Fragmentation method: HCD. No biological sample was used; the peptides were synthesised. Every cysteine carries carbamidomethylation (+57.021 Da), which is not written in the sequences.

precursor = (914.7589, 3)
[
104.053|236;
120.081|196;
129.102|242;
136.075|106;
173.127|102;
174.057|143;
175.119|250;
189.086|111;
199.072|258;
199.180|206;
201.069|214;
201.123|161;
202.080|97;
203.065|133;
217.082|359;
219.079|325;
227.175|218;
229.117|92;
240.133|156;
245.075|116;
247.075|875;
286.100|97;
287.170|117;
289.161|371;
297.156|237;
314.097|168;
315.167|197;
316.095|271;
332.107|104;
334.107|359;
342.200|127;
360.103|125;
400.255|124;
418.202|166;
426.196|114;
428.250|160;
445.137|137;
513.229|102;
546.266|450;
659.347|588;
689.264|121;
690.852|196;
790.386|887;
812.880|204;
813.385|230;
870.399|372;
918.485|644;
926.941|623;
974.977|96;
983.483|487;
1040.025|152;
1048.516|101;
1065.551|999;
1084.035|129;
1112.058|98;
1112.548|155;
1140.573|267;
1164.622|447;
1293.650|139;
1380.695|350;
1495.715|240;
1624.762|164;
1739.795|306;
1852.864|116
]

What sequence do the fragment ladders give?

The 3+ precursor at m/z 914.7589 corresponds to a neutral mass of 2741.255 Da.

y series, read from the C-terminus, beginning at water plus a proton (19.018):
y1 175.119: +156.101 = R
y2 289.161: +114.042 = N
y3 418.202: +129.041 = E
y4 546.266: +128.064 = Q
y5 659.347: +113.081 = L/I
y6 790.386: +131.039 = M
y7 918.485: +128.099 = K
y8 1065.551: +147.066 = F
y9 1164.622: +99.071 = V
y10 1293.650: +129.028 = E
y11 1380.695: +87.045 = S
y12 1495.715: +115.020 = D
y13 1624.762: +129.047 = E
y14 1739.795: +115.033 = D
y15 1852.864: +113.069 = L/I
MH+ - last y ion: 889.40 = residues left unassigned

With a proton (1.007) as the starting point, the b ladder from the N-terminus reads:
b2 247.075: +246.068 = a gap consistent with D + M
b3 334.107: +87.032 = S

Given the precursor mass, the b ion at 334.107 and the y ion at 1852.864 break bonds that are 556.30 apart: residues left unassigned

These singly charged ions give only part of the sequence: <gap 246.068>S<gap 556.30>LDEDSEVFKMLQENR. L stands for leucine or isoleucine, which have the same mass.

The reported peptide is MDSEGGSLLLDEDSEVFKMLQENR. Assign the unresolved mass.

Gap 246.068 -> MD (246.067)
Gap 556.30 -> EGGSLL (556.286)
Whole peptide: calculated 2741.252 Da, measured 2741.255.

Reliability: 0.99
Peak labels: y1 at 175.119 | y2 at 289.161 | y3 at 418.202 | y4 at 546.266 | y5 at 659.347 | y6 at 790.386 | y7 at 918.485 | y8 at 1065.551 | y9 at 1164.622 | y10 at 1293.650 | y11 at 1380.695 | y11(2+) at 690.852 | y12 at 1495.715 | y13 at 1624.762 | y13(2+) at 812.880 | y14 at 1739.795 | y14(2+) at 870.399 | y15 at 1852.864 | y15(2+) at 926.941 | y16(2+) at 983.483 | y17(2+) at 1040.025 | y19(2+) at 1112.058 | y20(2+) at 1140.573 | b2 at 247.075 | b3 at 334.107 | y8-NH3 at 1048.516 | y16-NH3(2+) at 974.977 | b3-H2O at 316.095 | b4-H2O at 445.137 | a2 at 219.079 | int(SL-CO) at 173.127 | int(SE-CO) at 189.086 | int(SE-H2O) at 199.072 | int(LL-CO) at 199.180 | int(SL) at 201.123 | int(GGS) at 202.080 | int(DS) at 203.065 | int(SE) at 217.082 | int(LL) at 227.175 | int(LD) at 229.117 | int(DE) at 245.075 | int(DSE-H2O) at 314.097 | int(GGSL) at 315.167 | int(DSE) at 332.107 | int(LLD) at 342.200 | int(DED) at 360.103 | immonium M at 104.053 | immonium F at 120.081 | y13(2+) iso1 at 813.385